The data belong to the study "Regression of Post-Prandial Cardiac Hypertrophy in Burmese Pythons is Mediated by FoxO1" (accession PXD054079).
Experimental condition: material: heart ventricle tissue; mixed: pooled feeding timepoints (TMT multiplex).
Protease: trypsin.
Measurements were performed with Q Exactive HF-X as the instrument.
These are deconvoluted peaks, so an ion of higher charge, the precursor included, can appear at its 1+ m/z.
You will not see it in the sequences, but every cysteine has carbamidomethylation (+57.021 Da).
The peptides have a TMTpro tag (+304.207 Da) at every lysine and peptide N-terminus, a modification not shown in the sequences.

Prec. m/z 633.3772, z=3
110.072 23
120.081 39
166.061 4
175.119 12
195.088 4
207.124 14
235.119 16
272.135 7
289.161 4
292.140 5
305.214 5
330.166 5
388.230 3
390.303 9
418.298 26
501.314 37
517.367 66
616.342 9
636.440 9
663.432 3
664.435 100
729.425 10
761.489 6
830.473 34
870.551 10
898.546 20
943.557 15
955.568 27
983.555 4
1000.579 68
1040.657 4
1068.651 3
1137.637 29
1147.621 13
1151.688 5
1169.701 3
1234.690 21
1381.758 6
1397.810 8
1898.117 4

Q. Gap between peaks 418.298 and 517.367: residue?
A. The gap is 99.069, which matches valine (V), residue mass 99.068.

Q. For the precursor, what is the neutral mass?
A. Result 1897.110 Da; calc: (m/z − 1.00728) × 3.

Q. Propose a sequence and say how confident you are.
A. IVFPHGITLDLVNR
Estimated probability: 99%

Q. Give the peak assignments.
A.
- 664.435: b3
- 1000.579: y9
- 517.367: b2
- 120.081: imm(F)
- 501.314: y4
- 830.473: y7
- 1137.637: y10
- 955.568: b6
- 418.298: b1
- 110.072: imm(H)
- 1234.690: y11
- 898.546: b5
- 235.119: internal PH
- 943.557: y8
- 207.124: internal PH-CO
- 175.119: y1
- 870.551: a5
- 729.425: y6
- 616.342: y5
- 636.440: a3
- 390.303: a1
- 1397.810: b10
- 272.135: y2-NH3
- 761.489: b4
- 1381.758: y12
- 1151.688: b8-H2O
- 292.140: internal PHG
- 330.166: internal TLD
- 305.214: intact tag
- 1898.117: parent
- 1040.657: a7
- 289.161: y2
- 195.088: internal HG
- 983.555: y9-NH3
- 388.230: y3
- 1068.651: b7
- 1169.701: b8

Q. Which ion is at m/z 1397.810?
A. The peak at m/z 1397.810 is b10: the first 10 residues (IVFPHGITLD), charge 1+.

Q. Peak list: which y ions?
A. y1, y2, y3, y4, y5, y6, y7, y8, y9, y10, y11 and y12.

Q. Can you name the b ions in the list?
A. b1, b2, b3, b4, b5, b6, b7, b8 and b10.